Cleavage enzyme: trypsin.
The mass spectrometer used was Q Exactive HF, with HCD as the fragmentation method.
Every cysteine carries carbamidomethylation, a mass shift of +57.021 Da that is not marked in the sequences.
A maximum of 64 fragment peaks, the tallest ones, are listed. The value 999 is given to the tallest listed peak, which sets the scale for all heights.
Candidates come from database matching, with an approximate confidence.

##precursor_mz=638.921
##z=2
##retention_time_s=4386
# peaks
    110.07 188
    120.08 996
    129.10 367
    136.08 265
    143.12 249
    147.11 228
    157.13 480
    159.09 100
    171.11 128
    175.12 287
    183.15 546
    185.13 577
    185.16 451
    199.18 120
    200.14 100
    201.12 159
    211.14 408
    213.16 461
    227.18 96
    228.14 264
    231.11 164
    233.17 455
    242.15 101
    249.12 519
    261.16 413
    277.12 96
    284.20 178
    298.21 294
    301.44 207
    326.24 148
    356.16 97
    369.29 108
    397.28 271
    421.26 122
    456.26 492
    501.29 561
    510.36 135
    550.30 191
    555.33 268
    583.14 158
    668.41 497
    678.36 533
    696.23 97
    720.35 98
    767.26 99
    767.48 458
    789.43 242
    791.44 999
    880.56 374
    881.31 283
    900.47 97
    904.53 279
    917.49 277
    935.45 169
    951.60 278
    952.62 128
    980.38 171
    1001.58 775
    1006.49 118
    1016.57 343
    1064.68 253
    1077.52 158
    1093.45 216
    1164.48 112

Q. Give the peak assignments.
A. 175.12: y1 +R; 456.26: y4 +PSP; 555.33: y5 +V; 668.41: y6 +L; 767.48: y7 +V; 880.56: y8 +L; 951.60: y9 +A; 1064.68: y10 +L; 213.16: b2 +VL; 326.24: b3 +L; 397.28: b4 +A; 510.36: b5 +L; 185.16: a2; 369.29: a4; 284.20: internal-ALV; 298.21: internal-LLA

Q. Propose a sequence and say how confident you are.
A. {"VLLALVLVPSPR": "99%"}